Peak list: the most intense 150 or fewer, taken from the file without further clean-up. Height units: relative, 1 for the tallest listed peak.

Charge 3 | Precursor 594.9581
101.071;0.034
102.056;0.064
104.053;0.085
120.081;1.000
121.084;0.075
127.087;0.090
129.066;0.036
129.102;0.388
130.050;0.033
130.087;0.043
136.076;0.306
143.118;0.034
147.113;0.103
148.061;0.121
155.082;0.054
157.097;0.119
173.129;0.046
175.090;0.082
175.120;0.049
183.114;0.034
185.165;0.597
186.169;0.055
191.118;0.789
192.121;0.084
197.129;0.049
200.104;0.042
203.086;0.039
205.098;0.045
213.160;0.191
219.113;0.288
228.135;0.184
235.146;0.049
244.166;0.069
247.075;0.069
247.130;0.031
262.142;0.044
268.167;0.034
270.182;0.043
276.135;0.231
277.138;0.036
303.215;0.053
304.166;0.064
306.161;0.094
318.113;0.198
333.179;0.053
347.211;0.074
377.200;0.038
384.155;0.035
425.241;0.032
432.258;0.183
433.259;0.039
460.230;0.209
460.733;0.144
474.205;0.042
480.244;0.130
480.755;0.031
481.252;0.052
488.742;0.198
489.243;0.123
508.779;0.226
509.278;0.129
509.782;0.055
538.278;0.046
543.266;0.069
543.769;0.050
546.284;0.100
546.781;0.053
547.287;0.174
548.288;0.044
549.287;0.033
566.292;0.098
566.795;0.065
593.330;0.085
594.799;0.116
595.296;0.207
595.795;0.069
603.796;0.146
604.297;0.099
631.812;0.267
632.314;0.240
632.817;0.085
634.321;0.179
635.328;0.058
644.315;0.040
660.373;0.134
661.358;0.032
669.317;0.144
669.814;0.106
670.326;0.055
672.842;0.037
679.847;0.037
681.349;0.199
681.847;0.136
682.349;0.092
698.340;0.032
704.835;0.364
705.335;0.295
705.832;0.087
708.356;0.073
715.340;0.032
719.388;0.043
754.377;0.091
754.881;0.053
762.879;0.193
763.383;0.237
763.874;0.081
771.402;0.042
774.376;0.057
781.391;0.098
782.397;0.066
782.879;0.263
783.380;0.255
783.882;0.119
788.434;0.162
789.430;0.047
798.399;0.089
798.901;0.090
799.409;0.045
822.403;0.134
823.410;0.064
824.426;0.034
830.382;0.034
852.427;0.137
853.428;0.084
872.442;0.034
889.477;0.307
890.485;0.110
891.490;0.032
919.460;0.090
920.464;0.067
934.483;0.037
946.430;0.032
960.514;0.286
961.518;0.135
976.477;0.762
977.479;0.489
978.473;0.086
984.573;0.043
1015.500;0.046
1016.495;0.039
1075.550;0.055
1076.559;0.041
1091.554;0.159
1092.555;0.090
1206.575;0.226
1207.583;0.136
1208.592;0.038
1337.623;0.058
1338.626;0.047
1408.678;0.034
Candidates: {"AFGVAMDMATQIDERK": 0.50, "AFGVAMDMATQLDERK": 0.50}
Observed mass: 1781.852 Da
Peak labels (first sequence):
Imm-Q 101.071
Imm-E 102.056
Imm-M 104.053
Imm-F 120.081
Imm-F M+1 121.084
y1-H2O 129.102
y1-NH3 130.087
y1 147.113
internal GV 157.097
internal AM-CO 175.090
a2 191.118
a2 M+1 192.121
internal AM 203.086
internal FG 205.098
b2 219.113
internal GVA 228.135
internal MD 247.075
b3 276.135
b3 M+1 277.138
y2 303.215
internal FGV 304.166
internal AMD 318.113
y3 432.258
y3 M+1 433.259
y9++ 546.284
y9++ M+1 546.781
y4 547.287
y4 M+1 548.288
y4 M+2 549.287
y10++ 603.796
y10++ M+1 604.297
y5 660.373
y11++ 669.317
y11++ M+1 669.814
y12++ 704.835
y12++ M+1 705.335
y12++ M+2 705.832
y13++ 754.377
y13++ M+1 754.881
y6-NH3 771.402
y14++ 782.879
y14++ M+1 783.380
y14++ M+2 783.882
y6 788.434
y7-NH3 872.442
y7 889.477
y7 M+1 890.485
y7 M+2 891.490
y8 960.514
y8 M+1 961.518
y9 1091.554
y9 M+1 1092.555
y10 1206.575
y10 M+1 1207.583
y10 M+2 1208.592
y11 1337.623
y11 M+1 1338.626
Further peaks fit a co-eluting peptide: LVGPNDLFADK, 2+, precursor 594.82. Ions: b2 213.160, y2 262.142, b3 270.182, y3 333.179, y4 480.244, y5 593.330, y6 708.356, y7 822.403, y8 919.460, y9 976.477, y10 1075.550

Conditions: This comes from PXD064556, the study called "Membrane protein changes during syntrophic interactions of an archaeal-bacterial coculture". The study covers Nitratidesulfovibrio vulgaris str. Hildenborough and Methanococcus maripaludis S2. The sample: treatment: monoculture; material: whole cells; medium: CCMA medium, anaerobic, 37 °C; time: stationary phase. The proteins had been digested by trypsin. MS/MS on Orbitrap Exploris 480, fragmentation by HCD.